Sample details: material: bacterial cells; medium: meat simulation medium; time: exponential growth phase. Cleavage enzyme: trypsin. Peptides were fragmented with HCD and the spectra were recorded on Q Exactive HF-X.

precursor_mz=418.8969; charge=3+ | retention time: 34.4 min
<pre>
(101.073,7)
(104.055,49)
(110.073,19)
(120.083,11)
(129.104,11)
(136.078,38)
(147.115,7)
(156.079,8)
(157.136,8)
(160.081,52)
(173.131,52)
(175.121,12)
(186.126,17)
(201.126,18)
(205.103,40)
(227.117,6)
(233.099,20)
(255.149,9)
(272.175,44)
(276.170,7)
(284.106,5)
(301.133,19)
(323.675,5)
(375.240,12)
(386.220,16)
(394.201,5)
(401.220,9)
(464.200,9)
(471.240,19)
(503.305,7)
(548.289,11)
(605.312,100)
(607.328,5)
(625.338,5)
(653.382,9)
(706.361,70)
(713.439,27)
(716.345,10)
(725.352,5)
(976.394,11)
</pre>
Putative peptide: TVIPGHFGQGNK
Est. probability: 0.90
Modifications: none
Elemental formula: C56H87N17O16
Mass error: +13.7 ppm
Share of listed intensity explained: 17%
Species: Carnobacterium maltaromaticum
Identified fragments:
110.073 immonium H
120.083 immonium F
147.115 y1+
173.131 a2+
201.126 b2+
394.201 y7++
471.240 y9++